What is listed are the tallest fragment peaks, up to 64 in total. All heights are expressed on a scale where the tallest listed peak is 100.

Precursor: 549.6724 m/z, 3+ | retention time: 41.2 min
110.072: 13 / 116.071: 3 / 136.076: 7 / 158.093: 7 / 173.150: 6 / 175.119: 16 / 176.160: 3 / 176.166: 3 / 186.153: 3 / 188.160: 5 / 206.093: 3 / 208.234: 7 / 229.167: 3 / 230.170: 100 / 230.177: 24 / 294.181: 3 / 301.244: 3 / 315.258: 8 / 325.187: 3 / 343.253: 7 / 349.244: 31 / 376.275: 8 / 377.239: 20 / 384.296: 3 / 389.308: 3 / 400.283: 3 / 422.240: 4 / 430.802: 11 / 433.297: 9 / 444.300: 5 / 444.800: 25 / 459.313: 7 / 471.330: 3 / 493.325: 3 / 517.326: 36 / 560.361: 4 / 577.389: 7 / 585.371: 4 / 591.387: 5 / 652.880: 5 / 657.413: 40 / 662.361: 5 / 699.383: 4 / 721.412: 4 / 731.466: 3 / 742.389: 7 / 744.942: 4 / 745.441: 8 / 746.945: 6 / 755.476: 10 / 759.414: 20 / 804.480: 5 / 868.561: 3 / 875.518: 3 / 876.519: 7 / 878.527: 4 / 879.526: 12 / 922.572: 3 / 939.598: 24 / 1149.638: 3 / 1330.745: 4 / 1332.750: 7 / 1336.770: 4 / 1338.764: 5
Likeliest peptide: [+229.1629]-ITSK[+229.1629]PPVQYR (prob. 0.99)
Modifications: a TMT 6/10/11-plex tag on the N-terminus and a TMT 6/10/11-plex tag on K4; Calculated mass: 1645.9921 Da; Matched intensity: 36%; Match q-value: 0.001; Termini: one end was not made by the enzyme; Order not shown by the fragments: S3-K4, P6-V7, Q8-Y9
Peak annotations: y1+ at 175.119 | y5+ at 662.361 | y6+ at 759.414 | y9++ at 652.880 | b1+ at 343.253 | b2+ at 444.300 | b4++ at 444.800 | b5++ at 493.325 | b7++ at 591.387 | y1-NH3+ at 158.093 | y6-NH3+ at 742.389 | a1+ at 315.258 | imm. Y at 136.076 | intact tag at 230.170

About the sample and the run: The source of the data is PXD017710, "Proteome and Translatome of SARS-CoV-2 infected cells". Origin (species): Homo sapiens. The sample: run type: fraction series; material: cells; fraction: 7. Proteins were cut into peptides with trypsin. MS/MS on Q Exactive HF, fragmentation by HCD.